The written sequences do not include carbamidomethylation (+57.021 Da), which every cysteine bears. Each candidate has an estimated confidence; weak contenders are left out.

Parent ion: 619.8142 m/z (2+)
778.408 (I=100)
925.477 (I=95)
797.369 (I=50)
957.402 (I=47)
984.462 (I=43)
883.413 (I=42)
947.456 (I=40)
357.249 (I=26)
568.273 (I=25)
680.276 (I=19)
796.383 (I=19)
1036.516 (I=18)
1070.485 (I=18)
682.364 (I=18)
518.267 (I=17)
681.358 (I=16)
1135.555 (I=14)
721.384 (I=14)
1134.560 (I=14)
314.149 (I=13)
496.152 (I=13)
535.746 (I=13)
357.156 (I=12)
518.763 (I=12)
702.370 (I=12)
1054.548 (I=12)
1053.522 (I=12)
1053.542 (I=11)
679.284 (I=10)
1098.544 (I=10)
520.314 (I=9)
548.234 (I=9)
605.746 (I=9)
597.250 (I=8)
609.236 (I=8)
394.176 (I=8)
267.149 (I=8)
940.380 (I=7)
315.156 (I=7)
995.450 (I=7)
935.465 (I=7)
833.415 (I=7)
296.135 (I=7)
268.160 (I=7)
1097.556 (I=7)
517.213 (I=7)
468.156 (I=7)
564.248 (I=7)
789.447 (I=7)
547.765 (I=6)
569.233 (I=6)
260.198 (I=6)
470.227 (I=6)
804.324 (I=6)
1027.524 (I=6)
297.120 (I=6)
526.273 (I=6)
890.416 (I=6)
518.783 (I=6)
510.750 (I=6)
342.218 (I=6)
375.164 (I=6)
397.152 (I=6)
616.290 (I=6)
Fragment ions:
260.198	y2 +IK
357.249	y3 +P
520.314	y4 +Y
721.384	y6 +SN
778.408	y7 +G
925.477	y8 +F
1053.542	y9 +Q
314.149	b3 +NAQ
1036.516	y9-NH3
518.267	y9-H2O++
518.763	y9-NH3++
296.135	b3-H2O
297.120	b3-NH3
375.164	int(NYP)
1054.548	y9 13C
Leading candidate: NAQFGSNYPIK
Reliability: secure
Modifications: none
Theoretical neutral mass: 1237.6091 Da
Mass error: +3.8 ppm
Share of listed intensity explained: 35%
Cleavages seen: 7 of 10
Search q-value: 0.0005
Measured neutral mass: 1237.614 Da
Residues whose order the peaks leave open: N1-A2, S6-N7, I10-K11

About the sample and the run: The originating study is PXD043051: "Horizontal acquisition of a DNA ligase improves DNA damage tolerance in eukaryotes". The sample was obtained from Adineta vaga. The sample: material: whole animal soluble protein extract. Enzyme used for proteolysis: trypsin. The instrument was timsTOF Pro.